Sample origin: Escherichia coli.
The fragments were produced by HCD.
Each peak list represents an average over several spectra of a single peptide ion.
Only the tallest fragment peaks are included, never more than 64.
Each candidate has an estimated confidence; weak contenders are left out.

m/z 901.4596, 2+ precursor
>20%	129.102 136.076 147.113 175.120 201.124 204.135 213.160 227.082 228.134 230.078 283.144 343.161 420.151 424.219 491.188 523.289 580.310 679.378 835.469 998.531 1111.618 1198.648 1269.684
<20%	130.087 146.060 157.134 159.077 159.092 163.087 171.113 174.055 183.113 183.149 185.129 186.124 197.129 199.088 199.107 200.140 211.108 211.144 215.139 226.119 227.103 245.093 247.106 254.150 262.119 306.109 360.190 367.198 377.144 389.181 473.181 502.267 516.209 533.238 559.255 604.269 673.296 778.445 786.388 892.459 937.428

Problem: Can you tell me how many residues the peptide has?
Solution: 17 residues in total.

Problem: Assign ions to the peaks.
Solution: 998.531: y(10); 580.310: y(6); 424.219: y(4); 136.076: immonium Y; 835.469: y(9); 1198.648: y(12); 679.378: y(7); 204.135: y(2); 228.134: b(2); 129.102: y(1)-H2O; 343.161: b(3); 420.151: int(NDW[Trp->Kynurenin]); 230.078: int(ND); 1269.684: y(13); 1111.618: y(11); 147.113: y(1); 523.289: y(5); 201.124: int(SI); 491.188: int(NDW[Trp->Kynurenin]A); 367.198: y(3); 306.109: int(DW[Trp->Kynurenin]); 183.113: int(SI-H2O); 130.087: y(1)-NH3; 186.124: y(2)-H2O; 211.108: b(2)-NH3; 200.140: a(2); 673.296: b(6)-H2O; 778.445: y(8); 892.459: precursor-H2O^2; 533.238: b(4); 377.144: int(DW[Trp->Kynurenin]A); 262.119: int(W[Trp->Kynurenin]A); 159.092: immonium W; 516.209: b(4)-NH3; 604.269: b(5); 159.077: int(AS)

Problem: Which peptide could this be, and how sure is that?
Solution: INDW[Trp->Kynurenin]ASIYGVVGVGYGK
Conf.: very high, 99%

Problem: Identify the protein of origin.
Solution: Outer membrane protein X (ompX, P0A917), residues 96 to 112.

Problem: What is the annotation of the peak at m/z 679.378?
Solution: What appears at m/z 679.378 is y(7), namely the last 7 residues (VGVGYGK), charge 1+.

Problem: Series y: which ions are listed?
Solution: y1, y2, y3, y4, y5, y6, y7, y8, y9, y10, y11, y12 and y13.